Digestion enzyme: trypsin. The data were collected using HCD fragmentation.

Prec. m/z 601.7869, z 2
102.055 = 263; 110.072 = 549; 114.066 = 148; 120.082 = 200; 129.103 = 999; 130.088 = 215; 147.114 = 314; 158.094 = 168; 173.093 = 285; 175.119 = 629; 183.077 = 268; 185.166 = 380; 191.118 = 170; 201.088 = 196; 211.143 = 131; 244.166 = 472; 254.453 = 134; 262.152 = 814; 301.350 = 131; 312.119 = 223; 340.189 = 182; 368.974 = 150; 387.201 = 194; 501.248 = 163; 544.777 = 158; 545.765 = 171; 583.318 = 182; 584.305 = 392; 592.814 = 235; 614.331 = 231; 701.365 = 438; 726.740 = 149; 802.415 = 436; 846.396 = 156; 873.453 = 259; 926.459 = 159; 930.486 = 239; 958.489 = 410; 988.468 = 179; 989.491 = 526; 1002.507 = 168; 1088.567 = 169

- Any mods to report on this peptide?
  No modification to report.

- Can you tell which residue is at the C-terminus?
  R, that is, arginine.

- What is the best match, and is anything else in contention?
  EAEATSINPDR
Chance of being right: 99%

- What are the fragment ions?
  a1	102.055
y1-NH3	158.094
a2	173.093
y1	175.119
b2-H2O	183.077
b2	201.088
b3-H2O	312.119
y3	387.201
y4	501.248
y5	614.331
y6	701.365
y7	802.415
y8	873.453
y9	1002.507

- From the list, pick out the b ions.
  b2.

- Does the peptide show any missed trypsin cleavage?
  Zero missed sites.

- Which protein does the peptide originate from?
  Rotenone-insensitive NADH-ubiquinone oxidoreductase, mitochondrial (NDI1, P32340), residues 126 to 136.